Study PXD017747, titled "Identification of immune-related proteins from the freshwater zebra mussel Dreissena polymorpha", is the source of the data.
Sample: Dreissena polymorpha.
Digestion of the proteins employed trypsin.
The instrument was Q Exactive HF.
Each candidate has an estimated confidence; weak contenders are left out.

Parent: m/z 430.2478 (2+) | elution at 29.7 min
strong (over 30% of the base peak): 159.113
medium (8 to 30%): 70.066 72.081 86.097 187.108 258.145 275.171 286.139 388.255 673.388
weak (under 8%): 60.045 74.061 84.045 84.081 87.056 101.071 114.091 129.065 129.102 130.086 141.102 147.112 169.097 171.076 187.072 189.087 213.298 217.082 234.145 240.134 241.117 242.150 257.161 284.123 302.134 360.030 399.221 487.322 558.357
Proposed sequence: SVDAVIQK
ID confidence: 0.99
Modified residues: none
Formula: C37H66N10O13
Calculated monoisotopic mass: 858.4811 Da
Precursor mass error: -0.0 ppm
Backbone bonds with an ion: 6 of 7
Observed mass: 858.481 Da
Order not shown by the fragments: S1-V2
Fragment matches: 159.113 [a2]; 286.139 [int VDA]; 72.081 [imm. V]; 187.108 [b2]; 258.145 [y2-NH3]; 275.171 [y2]; 673.388 [y6]; 86.097 [imm. L/I]; 388.255 [y3]; 257.161 [y2-H2O]; 242.150 [int IQ]; 187.072 [int DA]; 147.112 [y1]; 129.102 [y1-H2O]; 84.081 [imm. K-NH3]; 399.221 [int DAVI]; 130.086 [y1-NH3]; 60.045 [a1]; 558.357 [y5]; 101.071 [imm. Q]; 302.134 [b3]; 487.322 [y4]; 284.123 [b3-H2O]; 169.097 [b2-H2O]; 84.045 [imm. Q-NH3]